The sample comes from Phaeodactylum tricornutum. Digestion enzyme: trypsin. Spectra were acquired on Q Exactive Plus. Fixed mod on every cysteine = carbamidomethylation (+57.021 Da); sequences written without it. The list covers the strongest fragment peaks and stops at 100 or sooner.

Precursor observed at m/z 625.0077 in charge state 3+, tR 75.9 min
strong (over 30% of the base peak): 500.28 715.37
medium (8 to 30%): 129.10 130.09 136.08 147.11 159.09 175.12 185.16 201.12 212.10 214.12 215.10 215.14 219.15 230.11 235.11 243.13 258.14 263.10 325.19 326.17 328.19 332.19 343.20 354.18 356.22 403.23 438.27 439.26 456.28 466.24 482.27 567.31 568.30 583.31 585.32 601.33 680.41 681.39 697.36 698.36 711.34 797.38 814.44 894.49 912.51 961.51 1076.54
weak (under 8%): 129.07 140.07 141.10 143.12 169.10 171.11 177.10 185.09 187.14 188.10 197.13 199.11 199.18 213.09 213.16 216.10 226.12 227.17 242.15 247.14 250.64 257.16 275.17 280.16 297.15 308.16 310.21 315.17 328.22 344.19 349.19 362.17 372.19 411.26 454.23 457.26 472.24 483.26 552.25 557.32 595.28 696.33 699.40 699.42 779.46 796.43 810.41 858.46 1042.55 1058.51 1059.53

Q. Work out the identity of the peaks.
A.
147.11 → y1+
275.17 → y2+
332.19 → y3+
403.23 → y4+
500.28 → y5+
250.64 → y5++
601.33 → y6+
715.37 → y7+
814.44 → y8+
961.51 → y9+
1076.54 → y10+
230.11 → b2+
343.20 → b3+
456.28 → b4+
585.32 → b5+
912.51 → b8+
129.10 → y1-H2O+
130.09 → y1-NH3+
257.16 → y2-H2O+
258.14 → y2-NH3+
315.17 → y3-NH3+
483.26 → y5-NH3+
583.31 → y6-H2O+
697.36 → y7-H2O+
349.19 → y7-H2O++
796.43 → y8-H2O+
212.10 → b2-H2O+
213.09 → b2-NH3+
325.19 → b3-H2O+
438.27 → b4-H2O+
439.26 → b4-NH3+
567.31 → b5-H2O+
568.30 → b5-NH3+
681.39 → b6-NH3+
779.46 → b7-H2O+
894.49 → b8-H2O+
1042.55 → b9-NH3+
129.07 → int AG
141.10 → int PA-CO
169.10 → int PA
171.11 → int TP-CO
185.16 → int LV-CO
187.14 → int TL-CO
188.10 → int NT-CO
197.13 → int TL-H2O
199.11 → int TP
199.18 → int LL-CO
213.16 → int LV
214.12 → int VN
215.10 → int VD
215.14 → int TL
216.10 → int NT
219.15 → int FV-CO
226.12 → int PAG
227.17 → int LL
235.11 → int DF-CO
243.13 → int LE
247.14 → int FV
263.10 → int DF
310.21 → int TLL-H2O
328.19 → int LVD
328.22 → int TLL
354.18 → int PAGQ
356.22 → int LLE
362.17 → int VDF
457.26 → int TLLE

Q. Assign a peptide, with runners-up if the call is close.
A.
1. QTLLELVDFVNTPAGQK | 0.99